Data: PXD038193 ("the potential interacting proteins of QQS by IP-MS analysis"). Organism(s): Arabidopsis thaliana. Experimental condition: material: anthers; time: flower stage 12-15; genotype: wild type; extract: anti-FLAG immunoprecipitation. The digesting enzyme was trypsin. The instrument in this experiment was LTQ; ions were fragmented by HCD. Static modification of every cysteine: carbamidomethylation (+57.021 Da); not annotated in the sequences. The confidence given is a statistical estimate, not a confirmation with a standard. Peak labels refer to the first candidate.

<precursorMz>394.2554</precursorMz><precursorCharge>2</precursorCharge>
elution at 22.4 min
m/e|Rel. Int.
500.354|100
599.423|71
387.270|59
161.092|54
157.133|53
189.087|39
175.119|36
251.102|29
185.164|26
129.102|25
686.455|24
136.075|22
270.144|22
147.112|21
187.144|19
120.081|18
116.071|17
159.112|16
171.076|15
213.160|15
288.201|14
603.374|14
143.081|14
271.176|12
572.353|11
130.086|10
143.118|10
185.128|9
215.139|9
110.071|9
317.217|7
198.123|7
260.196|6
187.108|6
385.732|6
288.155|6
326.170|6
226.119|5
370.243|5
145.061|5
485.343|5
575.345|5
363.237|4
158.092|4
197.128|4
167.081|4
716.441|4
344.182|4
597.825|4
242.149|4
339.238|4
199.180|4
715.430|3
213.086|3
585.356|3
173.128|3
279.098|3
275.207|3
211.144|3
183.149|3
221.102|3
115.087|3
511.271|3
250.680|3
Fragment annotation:
- y1, 175.119
- y2, 288.201
- y3, 387.270
- y4, 500.354
- y4++, 250.680
- y5, 599.423
- y6, 686.455
- b2, 189.087
- b3, 288.155
- y1-NH3, 158.092
- y2-NH3, 271.176
- y3-NH3, 370.243
- b2-H2O, 171.076
- b3-H2O, 270.144
- a2, 161.092
- internal-SV-CO, 159.112
- internal-VI-CO, 185.164
- internal-SV, 187.108
- internal-VI, 213.160
Peptide: TSVIVLR - almost certain, 99%
Modified residues: none
Theoretical neutral mass: 786.4963 Da
Precursor error: -0.1 ppm
Matched intensity: 56%
Cleavages seen: 6 of 6